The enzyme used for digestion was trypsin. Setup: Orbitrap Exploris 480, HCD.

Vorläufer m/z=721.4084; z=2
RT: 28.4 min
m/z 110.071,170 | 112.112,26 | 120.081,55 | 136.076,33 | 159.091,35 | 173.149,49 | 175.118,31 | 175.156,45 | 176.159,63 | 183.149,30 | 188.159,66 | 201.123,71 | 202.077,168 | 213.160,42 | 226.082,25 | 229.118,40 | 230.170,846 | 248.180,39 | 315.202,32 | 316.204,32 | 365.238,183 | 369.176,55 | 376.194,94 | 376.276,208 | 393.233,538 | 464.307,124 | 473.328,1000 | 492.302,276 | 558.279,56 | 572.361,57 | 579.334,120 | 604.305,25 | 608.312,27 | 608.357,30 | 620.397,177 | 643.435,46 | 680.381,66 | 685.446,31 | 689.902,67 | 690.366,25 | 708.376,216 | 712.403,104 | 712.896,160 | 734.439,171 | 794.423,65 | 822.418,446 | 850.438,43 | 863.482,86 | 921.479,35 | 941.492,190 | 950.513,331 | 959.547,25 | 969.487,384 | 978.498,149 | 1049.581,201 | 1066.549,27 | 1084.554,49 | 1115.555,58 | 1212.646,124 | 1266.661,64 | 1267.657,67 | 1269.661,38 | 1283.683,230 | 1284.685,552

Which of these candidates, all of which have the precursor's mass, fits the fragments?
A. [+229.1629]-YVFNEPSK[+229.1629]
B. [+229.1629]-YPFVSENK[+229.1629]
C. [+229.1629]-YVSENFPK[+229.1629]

C fits best. Series b and y, matched ions: 6 for A, 4 for B and 14 for C.

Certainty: 99%
Explained peaks:
* 120.081 = imm(F)
* 136.076 = imm(Y)
* 230.170 = tag ion
* 365.238 = a1
* 376.276 = y1
* 393.233 = b1
* 464.307 = a2
* 473.328 = y2
* 492.302 = b2
* 579.334 = b3
* 620.397 = y3
* 680.381 = a4
* 690.366 = b4-H2O
* 708.376 = b4
* 712.403 = prec-H2O 2+
* 712.896 = prec-NH3 2+
* 734.439 = y4
* 794.423 = a5
* 822.418 = b5
* 863.482 = y5
* 941.492 = a6
* 950.513 = y6
* 969.487 = b6
* 1049.581 = y7
* 1066.549 = b7